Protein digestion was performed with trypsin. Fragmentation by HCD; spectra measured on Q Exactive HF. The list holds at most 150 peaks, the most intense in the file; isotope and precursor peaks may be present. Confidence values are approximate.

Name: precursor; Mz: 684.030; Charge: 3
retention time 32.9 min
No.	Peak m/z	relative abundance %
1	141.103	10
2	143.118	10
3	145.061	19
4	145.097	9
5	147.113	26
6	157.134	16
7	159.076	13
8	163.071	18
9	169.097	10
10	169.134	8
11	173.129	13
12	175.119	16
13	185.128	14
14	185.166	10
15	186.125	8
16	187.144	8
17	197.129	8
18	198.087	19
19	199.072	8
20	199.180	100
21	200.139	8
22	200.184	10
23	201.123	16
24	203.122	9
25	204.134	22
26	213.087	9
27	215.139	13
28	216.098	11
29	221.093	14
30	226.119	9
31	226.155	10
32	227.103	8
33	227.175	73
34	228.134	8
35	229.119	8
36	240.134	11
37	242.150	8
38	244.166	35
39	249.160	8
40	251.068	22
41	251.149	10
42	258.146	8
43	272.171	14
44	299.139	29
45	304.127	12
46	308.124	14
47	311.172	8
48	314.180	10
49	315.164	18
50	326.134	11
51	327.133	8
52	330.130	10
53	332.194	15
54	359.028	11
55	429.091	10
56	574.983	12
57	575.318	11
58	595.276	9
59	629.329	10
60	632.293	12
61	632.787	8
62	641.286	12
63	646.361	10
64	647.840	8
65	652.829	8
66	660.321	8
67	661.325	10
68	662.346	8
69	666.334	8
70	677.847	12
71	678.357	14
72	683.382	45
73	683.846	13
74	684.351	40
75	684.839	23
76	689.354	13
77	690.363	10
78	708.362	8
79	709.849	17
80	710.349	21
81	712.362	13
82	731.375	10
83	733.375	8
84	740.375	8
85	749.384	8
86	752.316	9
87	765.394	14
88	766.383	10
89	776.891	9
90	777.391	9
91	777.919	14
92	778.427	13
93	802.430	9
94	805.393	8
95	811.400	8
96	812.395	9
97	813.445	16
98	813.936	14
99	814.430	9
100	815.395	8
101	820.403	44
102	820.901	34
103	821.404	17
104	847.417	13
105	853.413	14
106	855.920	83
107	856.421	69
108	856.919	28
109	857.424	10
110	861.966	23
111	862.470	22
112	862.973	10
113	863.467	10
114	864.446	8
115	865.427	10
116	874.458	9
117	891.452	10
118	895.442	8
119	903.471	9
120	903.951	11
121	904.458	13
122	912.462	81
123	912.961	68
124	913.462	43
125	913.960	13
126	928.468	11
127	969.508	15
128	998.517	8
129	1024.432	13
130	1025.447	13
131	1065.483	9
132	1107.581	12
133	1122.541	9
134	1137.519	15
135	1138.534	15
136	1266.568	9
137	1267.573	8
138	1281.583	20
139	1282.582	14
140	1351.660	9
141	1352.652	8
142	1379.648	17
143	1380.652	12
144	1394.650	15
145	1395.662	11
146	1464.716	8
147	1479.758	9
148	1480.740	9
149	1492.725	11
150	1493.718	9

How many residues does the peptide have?
18 residues.

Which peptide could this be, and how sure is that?
LLIASEETYRDLSNIQGK - 99%

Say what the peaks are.
| m/z | ion |
|---|---|
| 199.180 | a2 |
| 855.920 | y15++ |
| 912.462 | y16++ |
| 227.175 | b2 |
| 856.421 | y15++ 13C |
| 912.961 | y16++ 13C |
| 820.403 | y14++ |
| 913.462 | y16++ 13C2 |
| 820.901 | y14++ 13C |
| 856.919 | y15++ 13C2 |
| 147.113 | y1 |
| 204.134 | y2 |
| 315.164 | y3-NH3 |
| 821.404 | y14++ 13C2 |
| 332.194 | y3 |
| 678.357 | prec-NH3+++ |
| 712.362 | y12++ |
| 913.960 | y16++ 13C3 |
| 847.417 | y15-NH3++ |
| 904.458 | y16-NH3++ 13C |
| 903.951 | y16-NH3++ |
| 646.361 | y6 |
| 857.424 | y15++ 13C3 |
| 314.180 | y3-H2O |
| 200.184 | a2 13C |
| 629.329 | y6-NH3 |
| 874.458 | y8 |
| 776.891 | y13++ |
| 777.391 | y13++ 13C |
| 186.125 | y2-H2O |
| 811.400 | y14-H2O++ |
| 647.840 | y11++ |

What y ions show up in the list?
y1, y2, y3, y6, y8, y11, y12, y13, y14, y15 and y16.